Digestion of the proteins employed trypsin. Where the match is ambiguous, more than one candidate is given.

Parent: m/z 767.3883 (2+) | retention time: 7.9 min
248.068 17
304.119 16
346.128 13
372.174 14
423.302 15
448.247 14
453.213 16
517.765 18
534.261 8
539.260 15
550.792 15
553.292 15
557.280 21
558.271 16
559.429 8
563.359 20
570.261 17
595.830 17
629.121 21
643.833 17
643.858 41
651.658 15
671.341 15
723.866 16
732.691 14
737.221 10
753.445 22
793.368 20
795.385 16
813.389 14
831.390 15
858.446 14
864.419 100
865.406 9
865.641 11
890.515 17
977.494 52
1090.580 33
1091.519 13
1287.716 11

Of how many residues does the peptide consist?
It contains 14 residues.

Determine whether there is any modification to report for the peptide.
Yes: carbamidomethylation on C2.

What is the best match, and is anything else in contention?
SC[+57.0215]PVLIASTAHYSK (99%)

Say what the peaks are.
534.26  y4
793.37  y7
864.42  y8
977.49  y9
1090.58  y10
643.86  y12 2+
723.87  y13 2+
248.07  b2
539.26  b5-H2O